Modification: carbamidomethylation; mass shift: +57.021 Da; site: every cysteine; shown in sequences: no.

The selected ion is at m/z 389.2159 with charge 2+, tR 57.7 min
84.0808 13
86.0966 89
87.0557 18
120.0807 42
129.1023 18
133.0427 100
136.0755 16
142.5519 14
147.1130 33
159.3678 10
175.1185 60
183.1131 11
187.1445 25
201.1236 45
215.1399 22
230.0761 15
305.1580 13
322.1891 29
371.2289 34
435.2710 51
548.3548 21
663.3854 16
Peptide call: GGDIIFR
Confidence in the match: high
Other possibilities: none close
Elemental formula: C35H56N10O10; Precursor error: -1.1 ppm; Cleavages seen: 5 of 6; Protein: Thioesterase (Rmet_5117, Q1LD00); Species: Cupriavidus metallidurans; Neutral mass: 776.417 Da; Specificity: one end was not made by the enzyme
Interpreted peaks: {"86.0966": "immonium L/I", "87.0557": "a2", "120.0807": "immonium F", "175.1185": "y1", "230.0761": "b3", "305.1580": "y2-17", "322.1891": "y2", "435.2710": "y3", "548.3548": "y4", "663.3854": "y5"}

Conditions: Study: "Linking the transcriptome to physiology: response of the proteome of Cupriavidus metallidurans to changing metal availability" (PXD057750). Source species: Cupriavidus metallidurans CH34. Sample conditions: medium: Tris-buffered mineral salt medium with sodium gluconate. Protease used: trypsin. These are HCD spectra acquired on Orbitrap Exploris 480.